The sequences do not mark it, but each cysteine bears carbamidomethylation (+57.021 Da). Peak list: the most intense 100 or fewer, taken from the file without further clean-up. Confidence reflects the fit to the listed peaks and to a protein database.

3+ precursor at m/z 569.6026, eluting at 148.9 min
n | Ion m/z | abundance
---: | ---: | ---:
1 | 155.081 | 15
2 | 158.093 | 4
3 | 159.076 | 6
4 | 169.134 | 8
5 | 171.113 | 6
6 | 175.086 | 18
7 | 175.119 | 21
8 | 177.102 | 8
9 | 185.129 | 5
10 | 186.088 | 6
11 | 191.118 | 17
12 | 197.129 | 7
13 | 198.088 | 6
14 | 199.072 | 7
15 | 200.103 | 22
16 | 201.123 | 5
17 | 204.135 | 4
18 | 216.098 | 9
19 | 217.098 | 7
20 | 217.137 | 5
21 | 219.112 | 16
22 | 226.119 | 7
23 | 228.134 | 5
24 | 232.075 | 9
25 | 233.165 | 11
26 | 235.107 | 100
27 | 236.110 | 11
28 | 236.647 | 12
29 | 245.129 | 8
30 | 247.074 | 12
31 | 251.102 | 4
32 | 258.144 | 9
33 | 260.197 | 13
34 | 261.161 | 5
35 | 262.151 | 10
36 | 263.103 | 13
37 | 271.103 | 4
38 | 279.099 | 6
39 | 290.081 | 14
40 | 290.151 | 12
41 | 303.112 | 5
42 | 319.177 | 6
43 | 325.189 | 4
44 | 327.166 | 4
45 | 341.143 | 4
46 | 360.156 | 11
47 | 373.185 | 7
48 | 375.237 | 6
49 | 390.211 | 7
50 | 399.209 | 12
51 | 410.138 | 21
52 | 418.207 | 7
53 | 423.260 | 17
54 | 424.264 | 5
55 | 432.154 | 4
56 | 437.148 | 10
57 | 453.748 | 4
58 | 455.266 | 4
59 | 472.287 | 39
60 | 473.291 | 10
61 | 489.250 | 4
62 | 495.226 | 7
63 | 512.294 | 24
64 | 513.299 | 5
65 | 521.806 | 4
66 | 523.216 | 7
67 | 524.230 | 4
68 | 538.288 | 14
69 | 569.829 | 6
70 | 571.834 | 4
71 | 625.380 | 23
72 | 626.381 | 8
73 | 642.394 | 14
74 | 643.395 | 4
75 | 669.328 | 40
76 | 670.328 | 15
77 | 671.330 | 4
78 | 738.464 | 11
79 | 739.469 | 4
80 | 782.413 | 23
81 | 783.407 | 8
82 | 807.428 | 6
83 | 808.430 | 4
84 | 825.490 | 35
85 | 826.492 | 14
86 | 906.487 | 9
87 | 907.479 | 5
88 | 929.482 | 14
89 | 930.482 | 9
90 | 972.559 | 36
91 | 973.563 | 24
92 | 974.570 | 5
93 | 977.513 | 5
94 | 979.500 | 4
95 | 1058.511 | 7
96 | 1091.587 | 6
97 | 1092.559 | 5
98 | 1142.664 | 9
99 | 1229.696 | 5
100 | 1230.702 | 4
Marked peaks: 200.103 b3, 260.197 y2, 390.211 a5, 418.207 b5, 423.260 y3, 424.264 y3 iso1, 489.250 b6, 538.288 y4, 669.328 y5, 670.328 y5 iso1, 671.330 y5 iso2, 782.413 y6, 929.482 y7, 930.482 y7 iso1, 1058.511 y8
Match: GAAFAACEFIMDYLK (99%)
PTMs: only the fixed ones
Molecular formula: C78H115N17O22S2
Calculated monoisotopic mass: 1705.7844 Da
Matched intensity: 18%
Bonds covered: 10 of 14
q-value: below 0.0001
Protein: Molybdopterin synthase catalytic subunit (moaE, Q1LLY5)
Position in protein: 103-117
Probably mixed in: DFSGASGLFSIILHSR, 3+, precursor 569.63. Ions: 175.119 y1, 262.151 y2, 263.103 b2, 399.209 y3, 512.294 y4, 625.380 y5, 738.464 y6, 825.490 y7, 972.559 y8, 1142.664 y10, 1229.696 y11

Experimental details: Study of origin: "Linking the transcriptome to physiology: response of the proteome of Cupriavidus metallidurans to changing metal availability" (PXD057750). The analysed material came from Cupriavidus metallidurans CH34. The digestion used trypsin. Data were collected with HCD fragmentation on Orbitrap Exploris 480.